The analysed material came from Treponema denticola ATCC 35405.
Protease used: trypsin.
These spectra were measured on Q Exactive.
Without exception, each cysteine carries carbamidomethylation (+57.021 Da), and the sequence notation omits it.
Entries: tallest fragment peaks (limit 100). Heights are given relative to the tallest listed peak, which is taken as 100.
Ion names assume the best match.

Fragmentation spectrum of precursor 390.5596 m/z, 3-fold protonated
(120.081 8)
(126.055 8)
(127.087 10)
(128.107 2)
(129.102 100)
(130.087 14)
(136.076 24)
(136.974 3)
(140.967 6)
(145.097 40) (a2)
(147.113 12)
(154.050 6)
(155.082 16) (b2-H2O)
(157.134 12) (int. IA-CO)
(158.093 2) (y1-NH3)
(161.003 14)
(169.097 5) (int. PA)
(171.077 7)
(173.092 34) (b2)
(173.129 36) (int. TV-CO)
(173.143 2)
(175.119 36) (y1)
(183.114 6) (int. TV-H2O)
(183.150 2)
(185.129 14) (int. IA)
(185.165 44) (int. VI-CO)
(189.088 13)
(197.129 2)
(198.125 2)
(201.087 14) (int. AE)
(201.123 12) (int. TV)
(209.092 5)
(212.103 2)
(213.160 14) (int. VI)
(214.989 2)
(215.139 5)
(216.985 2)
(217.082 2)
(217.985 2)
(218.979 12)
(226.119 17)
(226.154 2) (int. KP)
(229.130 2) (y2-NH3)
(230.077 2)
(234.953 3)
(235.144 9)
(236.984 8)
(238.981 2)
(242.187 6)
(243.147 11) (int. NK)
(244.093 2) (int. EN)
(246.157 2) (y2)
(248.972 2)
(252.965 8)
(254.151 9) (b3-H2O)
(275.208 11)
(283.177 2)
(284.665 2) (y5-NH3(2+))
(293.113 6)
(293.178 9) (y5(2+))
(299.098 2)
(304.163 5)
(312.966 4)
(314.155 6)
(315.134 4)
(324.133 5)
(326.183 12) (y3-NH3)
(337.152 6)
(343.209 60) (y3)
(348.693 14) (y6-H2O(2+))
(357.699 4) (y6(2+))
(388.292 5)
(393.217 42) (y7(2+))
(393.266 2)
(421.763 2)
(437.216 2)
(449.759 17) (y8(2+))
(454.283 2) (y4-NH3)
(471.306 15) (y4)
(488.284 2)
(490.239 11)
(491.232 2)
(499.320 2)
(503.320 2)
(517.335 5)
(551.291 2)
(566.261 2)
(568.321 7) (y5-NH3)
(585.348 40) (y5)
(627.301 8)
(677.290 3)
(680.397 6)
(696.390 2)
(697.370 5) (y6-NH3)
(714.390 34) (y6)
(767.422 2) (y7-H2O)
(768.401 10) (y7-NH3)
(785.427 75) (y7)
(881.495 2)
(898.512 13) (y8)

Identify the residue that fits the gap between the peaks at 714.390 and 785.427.
A gap of 71.037 fits alanine (A), residue mass 71.037.

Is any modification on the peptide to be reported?
No modifications to list.

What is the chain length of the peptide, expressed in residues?
The peptide has 11 residues.

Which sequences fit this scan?
1. ATVIAENKPAR (high)